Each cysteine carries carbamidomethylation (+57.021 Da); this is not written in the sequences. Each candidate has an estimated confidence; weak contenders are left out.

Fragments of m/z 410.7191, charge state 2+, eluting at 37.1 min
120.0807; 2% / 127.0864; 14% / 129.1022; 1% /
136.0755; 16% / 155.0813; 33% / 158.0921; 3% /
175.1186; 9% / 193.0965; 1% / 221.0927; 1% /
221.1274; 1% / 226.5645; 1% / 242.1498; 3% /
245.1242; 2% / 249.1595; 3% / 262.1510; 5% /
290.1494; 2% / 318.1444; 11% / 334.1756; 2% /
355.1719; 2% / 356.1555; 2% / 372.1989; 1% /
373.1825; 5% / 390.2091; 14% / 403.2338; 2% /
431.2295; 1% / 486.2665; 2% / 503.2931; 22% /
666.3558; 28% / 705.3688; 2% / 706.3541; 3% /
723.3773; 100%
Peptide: PGYIQSR
Est. probability: 0.99
Could also be: none close
PTMs: none; Chemical formula: C36H57N11O11; Monoisotopic mass: 819.4239 Da; Explained intensity: 95%; From protein: Carbohydrate ABC transporter substrate-binding protein, CUT1 family (Ferpe_0815, H9UBN8); Location: 370-376; Protein's organism: Fervidobacterium pennivorans; Neutral mass: 819.424 Da; Peptide ends: one end was not made by the enzyme; Stretches of unproven order: none
Assigned peaks:
723.3773: y6
155.0813: b2
666.3558: y5
503.2931: y4
136.0755: Imm-Y
390.2091: y3
127.0864: a2
318.1444: b3
175.1186: y1
262.1510: y2
373.1825: y3-17
242.1498: int. IQ
706.3541: y6-17
158.0921: y1-17
334.1756: int. GYI
403.2338: a4
245.1242: y2-17
705.3688: y6-18
486.2665: y4-17
290.1494: a3
372.1989: y3-18
221.0927: int. GY
193.0965: int. GY-28
431.2295: b4

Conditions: This sample is of Fervidobacterium pennivorans DSM 9078 origin. Recorded for this sample: strain: DSM 9078; genome: CP003260. The protease used was trypsin. Analysis was carried out on Orbitrap Exploris 480.